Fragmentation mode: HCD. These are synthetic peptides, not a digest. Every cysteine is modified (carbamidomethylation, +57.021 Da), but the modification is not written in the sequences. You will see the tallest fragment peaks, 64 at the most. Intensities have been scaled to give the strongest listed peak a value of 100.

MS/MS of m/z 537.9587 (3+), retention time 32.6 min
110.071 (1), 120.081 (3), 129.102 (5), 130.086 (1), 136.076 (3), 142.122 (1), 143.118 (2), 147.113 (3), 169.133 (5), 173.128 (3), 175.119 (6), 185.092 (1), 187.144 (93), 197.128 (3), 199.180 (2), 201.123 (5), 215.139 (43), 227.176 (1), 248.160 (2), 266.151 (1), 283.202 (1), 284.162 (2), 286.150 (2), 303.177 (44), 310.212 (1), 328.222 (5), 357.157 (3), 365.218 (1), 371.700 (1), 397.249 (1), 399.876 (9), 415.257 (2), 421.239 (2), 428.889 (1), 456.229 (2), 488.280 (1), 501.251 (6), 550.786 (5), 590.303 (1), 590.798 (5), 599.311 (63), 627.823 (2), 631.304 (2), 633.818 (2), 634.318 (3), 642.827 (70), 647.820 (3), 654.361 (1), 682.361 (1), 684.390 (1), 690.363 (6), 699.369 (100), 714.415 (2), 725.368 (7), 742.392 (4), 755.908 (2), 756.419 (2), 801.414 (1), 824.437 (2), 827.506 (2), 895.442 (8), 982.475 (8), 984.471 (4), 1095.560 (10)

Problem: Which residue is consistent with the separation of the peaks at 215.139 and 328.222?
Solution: The interval measures 113.083 and matches leucine or isoleucine (L/I), residue mass 113.084.

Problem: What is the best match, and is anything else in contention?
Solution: TLLSPVCVPARDQR [very high]

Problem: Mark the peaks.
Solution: {"y12^2+": 699.37, "a2": 187.14, "y11^2+": 642.83, "y10^2+": 599.31, "y2": 303.18, "b2": 215.14, "y6-NH3": 725.37, "y8^2+": 501.25, "y12-H2O^2+": 690.36, "y1": 175.12, "y9^2+": 550.79, "b3": 328.22, "internal LS": 201.12, "y10-NH3^2+": 590.80, "y6": 742.39, "y8-NH3": 984.47, "y11-NH3^2+": 634.32, "internal PVC": 357.16, "b2-H2O": 197.13, "internal LS-CO": 173.13, "internal SPV": 284.16, "y11-H2O^2+": 633.82, "y13^2+": 755.91, "y2-NH3": 286.15, "y7-NH3": 824.44, "b4": 415.26, "internal LL-CO": 199.18, "y7^2+": 421.24, "internal PVCV": 456.23, "b4-H2O": 397.25, "y6^2+": 371.70, "internal SPV-H2O": 266.15, "y10-H2O^2+": 590.30, "b3-H2O": 310.21, "y11^3+": 428.89, "internal LL": 227.18, "internal SP": 185.09}